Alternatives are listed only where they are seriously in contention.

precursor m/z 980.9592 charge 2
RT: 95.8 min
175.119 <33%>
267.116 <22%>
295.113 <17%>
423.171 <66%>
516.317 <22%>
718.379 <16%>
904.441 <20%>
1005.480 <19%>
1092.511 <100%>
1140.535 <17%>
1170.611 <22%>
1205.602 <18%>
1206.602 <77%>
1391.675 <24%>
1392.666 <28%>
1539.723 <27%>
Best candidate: MYQFWLSTADSDVIER
Estimated probability: 99%
Modifications: none; Elemental formula: C88H129N21O28S; Calculated mass: 1959.9037 Da; Matched intensity: 73%; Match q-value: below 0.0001; Precursor neutral mass: 1959.904 Da; Stretches of unproven order: M1-Y2, A9-D10, S11-D12, V13-E15
Peak assignments: 175.119 = y(1) | 516.317 = y(4) | 718.379 = y(6) | 904.441 = y(8) | 1005.480 = y(9) | 1092.511 = y(10) | 1205.602 = y(11) | 1391.675 = y(12) | 295.113 = b(2) | 423.171 = b(3) | 267.116 = a(2) | 1392.666 = y(12) iso1

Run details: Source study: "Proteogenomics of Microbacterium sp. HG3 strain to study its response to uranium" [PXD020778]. Taxonomy: Microbacterium sp. Experimental condition: strain: HG3. Proteins were digested with trypsin. These spectra were measured on Q Exactive HF.